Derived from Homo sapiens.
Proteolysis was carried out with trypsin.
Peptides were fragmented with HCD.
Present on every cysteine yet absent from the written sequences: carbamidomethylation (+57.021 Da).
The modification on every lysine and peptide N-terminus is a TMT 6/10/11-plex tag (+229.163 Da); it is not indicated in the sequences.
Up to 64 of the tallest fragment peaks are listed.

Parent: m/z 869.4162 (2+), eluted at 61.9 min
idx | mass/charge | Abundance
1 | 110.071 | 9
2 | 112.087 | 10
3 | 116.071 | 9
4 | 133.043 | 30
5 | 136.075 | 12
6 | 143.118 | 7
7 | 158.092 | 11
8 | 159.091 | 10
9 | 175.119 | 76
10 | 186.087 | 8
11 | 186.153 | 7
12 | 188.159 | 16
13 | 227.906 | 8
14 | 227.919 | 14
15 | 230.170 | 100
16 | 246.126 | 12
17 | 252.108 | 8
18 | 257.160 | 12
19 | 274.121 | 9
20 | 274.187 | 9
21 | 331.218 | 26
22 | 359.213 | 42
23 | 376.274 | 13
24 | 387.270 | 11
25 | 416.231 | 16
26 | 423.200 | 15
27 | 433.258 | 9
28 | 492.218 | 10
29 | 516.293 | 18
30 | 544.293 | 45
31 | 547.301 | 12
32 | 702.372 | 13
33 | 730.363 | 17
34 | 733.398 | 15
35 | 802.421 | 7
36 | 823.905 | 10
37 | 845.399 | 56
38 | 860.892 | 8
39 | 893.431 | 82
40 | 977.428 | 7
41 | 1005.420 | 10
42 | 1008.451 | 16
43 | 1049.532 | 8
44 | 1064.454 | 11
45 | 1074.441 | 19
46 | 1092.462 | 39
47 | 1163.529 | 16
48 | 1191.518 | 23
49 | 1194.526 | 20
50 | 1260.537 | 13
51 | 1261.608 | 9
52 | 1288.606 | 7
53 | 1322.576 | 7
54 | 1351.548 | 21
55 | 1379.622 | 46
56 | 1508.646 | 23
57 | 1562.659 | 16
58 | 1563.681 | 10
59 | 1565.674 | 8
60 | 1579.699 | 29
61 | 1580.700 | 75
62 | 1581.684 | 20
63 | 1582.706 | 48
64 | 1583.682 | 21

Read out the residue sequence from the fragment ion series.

With a charge of 2+, the precursor at m/z 869.4162 amounts to 1736.818 Da as a neutral molecule.

In the y series, reading runs from the C-terminus and begins at water plus a proton (19.018):
y1 175.119: +156.101 = R
y2 274.187: +99.068 = V
y3 387.270: +113.083 = L/I
y4 547.301: +160.031 = C(+57.02)
y(n) 733.398: +186.097 = a gap that fits W, or S + V (order open)
y(n) 893.431: +160.033 = C(+57.02)
y(n) 1008.451: +115.020 = D
y(n) 1194.526: +186.075 = W
y(n) 1322.576: +128.050 = Q
Step from the last y ion to MH+: 415.25 = a gap that fits W, or S + V, after taking off the terminal +229.16 (order open)

b series | from N-terminus | start H+ (1.007):
b1 359.213: +358.206 = E with the terminal +229.16
b2 416.231: +57.018 = G
b3 544.293: +128.062 = Q
b4 730.363: +186.070 = W
b5 845.399: +115.036 = D
b6 1005.420: +160.021 = C(+57.02)
b7 1092.462: +87.042 = S
b8 1191.518: +99.056 = V
b9 1351.548: +160.030 = C(+57.02)
MH+ less water exceeds the last b ion by 368.27, corresponding to an unread stretch

The match is the peptide EGQWDCSVCLVR. Its calculated mass is 1736.818 Da. The steps do not tell L from I, so the letters chosen there are not shown by the ladders.

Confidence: 0.99
Fragment annotation: 112.09 [imm R-NH3] | 133.04 [imm C(cam)] | 158.09 [y1-NH3] | 159.09 [imm W] | 175.12 [y1] | 186.09 [internal GQ] | 230.17 [intact tag] | 246.13 [internal CL-CO] | 257.16 [y2-NH3] | 274.12 [internal CL] | 274.19 [y2] | 331.22 [a1] | 359.21 [b1] | 387.27 [y3] | 416.23 [b2] | 516.29 [a3] | 544.29 [b3] | 547.30 [y4] | 702.37 [a4] | 730.36 [b4] | 733.40 [y6] | 845.40 [b5] | 860.89 [p-NH3 2+] | 893.43 [y7] | 977.43 [a6] | 1005.42 [b6] | 1008.45 [y8] | 1074.44 [b7-H2O] | 1092.46 [b7] | 1163.53 [a8] | 1191.52 [b8] | 1194.53 [y9] | 1322.58 [y10] | 1351.55 [b9] | 1379.62 [y11]